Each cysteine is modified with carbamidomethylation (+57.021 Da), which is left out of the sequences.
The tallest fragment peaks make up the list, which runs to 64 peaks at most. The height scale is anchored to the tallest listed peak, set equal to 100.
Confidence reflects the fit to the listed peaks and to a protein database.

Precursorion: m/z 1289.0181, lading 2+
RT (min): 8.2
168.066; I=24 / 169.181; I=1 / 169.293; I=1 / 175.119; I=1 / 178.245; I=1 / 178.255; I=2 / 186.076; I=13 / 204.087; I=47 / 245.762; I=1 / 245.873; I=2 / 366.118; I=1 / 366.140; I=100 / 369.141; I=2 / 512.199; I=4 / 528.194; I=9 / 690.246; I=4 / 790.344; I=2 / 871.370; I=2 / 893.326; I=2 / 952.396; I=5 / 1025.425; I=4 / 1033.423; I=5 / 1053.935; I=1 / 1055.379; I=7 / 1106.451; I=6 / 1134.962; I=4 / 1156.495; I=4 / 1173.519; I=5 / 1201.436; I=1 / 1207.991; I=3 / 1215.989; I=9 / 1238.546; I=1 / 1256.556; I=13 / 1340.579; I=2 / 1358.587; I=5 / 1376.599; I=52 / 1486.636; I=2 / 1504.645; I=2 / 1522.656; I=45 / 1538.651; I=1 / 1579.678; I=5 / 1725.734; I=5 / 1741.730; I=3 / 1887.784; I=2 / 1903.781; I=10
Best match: no peptide assigned
Precursor neutral mass: 2576.022 Da

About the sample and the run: The sample analysed here came from Homo sapiens. The protease here was trypsin. How were the spectra acquired? On Orbitrap Fusion Lumos, using HCD.